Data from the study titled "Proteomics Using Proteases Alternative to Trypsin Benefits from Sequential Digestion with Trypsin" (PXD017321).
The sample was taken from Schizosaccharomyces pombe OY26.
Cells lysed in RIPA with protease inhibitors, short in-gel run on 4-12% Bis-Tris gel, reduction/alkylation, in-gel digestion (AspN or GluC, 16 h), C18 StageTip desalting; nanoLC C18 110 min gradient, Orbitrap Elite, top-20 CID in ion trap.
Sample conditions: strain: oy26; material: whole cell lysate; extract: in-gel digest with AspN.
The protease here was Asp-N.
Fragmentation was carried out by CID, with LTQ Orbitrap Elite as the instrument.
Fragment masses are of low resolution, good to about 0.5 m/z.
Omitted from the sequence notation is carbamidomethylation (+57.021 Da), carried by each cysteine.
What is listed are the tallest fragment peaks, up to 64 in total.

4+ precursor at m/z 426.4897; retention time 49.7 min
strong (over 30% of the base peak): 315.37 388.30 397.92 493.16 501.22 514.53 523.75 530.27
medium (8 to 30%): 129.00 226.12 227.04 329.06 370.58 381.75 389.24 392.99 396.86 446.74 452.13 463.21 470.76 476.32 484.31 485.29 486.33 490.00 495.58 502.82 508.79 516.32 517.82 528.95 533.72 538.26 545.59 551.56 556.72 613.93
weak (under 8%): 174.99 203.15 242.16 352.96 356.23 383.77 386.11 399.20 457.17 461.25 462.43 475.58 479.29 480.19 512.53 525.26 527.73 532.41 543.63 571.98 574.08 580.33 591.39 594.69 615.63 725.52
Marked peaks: 501.22 -> y13+++ | 493.16 -> y9++ | 530.27 -> y14+++ | 388.30 -> y4 | 315.37 -> y6++ | 514.53 -> b13+++ | 528.95 -> b9-H2O++ | 538.26 -> b9++ | 396.86 -> b10+++ | 452.13 -> y12+++ | 329.06 -> y9+++ | 556.72 -> y10++ | 389.24 -> y4 M+1 | 516.32 -> y5 | 174.99 -> a2 | 203.15 -> b2 | 591.39 -> b5 | 461.25 -> b4-NH3
Proposed sequence: DSFKIKPEEIKPKSG (0.99)
Elemental formula: C77H127N19O24
Calculated monoisotopic mass: 1701.9301 Da
Backbone bonds with an ion: 9 of 14
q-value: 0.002
Protein match: Small glutamine-rich tetratricopeptide repeat-containing protein 2 (sgt2, O13797)
Order not fixed by the main ion series: K4-I5, P7-E9, P12-K13, S14-G15